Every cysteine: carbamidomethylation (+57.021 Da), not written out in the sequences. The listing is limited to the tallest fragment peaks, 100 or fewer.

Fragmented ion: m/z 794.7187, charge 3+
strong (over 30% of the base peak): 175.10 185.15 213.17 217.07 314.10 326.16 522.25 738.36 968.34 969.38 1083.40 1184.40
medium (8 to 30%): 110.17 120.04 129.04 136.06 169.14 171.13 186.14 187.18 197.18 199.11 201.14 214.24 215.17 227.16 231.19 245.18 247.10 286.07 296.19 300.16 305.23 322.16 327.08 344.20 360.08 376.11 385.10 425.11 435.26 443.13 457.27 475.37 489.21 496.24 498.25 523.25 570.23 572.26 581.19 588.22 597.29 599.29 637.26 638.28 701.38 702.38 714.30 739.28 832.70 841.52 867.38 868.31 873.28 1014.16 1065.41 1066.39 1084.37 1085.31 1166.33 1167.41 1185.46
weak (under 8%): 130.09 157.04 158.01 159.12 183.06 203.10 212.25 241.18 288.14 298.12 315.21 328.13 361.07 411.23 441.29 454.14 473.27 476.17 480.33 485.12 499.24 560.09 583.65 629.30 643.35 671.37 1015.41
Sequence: VIIMDEPTDALTDTETDSLFR 99%
Mods: none
Share of listed intensity explained: 49%
Bonds covered: 15 of 20
Precursor neutral mass: 2381.134 Da
Fragment ions:
  120.04 imm F
  157.04 y1-H2O
  158.01 y1-NH3
  175.10 y1
  185.15 a2
  213.17 b2
  298.12 a3
  322.16 y2
  326.16 b3
  435.26 y3
  457.27 b4
  522.25 y4
  523.25 y4 isotope
  572.26 b5
  637.26 y5
  638.28 y5 isotope
  701.38 b6
  702.38 b6 isotope
  738.36 y6
  739.28 y6 isotope
  841.52 y15^2+
  867.38 y7
  873.28 b16^2+
  968.34 y8
  1065.41 y9-H2O
  1083.40 y9
  1084.37 y9 isotope
  1184.40 y10
  1185.46 y10 isotope

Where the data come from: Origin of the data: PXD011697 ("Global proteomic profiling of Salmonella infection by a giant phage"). Derived from Salmonella phage SPN3US. The study asks whether mass spectrometry can characterise the proteome of the giant Salmonella phage SPN3US during liquid infection of Salmonella Typhimurium. Cultures were infected with phage or mock-infected with buffer and sampled at several time points after infection. Whole-cell proteins were separated by SDS-PAGE and each lane was cut into slices for LC-MS/MS. Sample details: material: cells; medium: M9CA medium with glucose. Proteolysis: trypsin. Source instrument: Orbitrap Fusion Lumos. Fragment masses are of low resolution, good to about 0.5 m/z.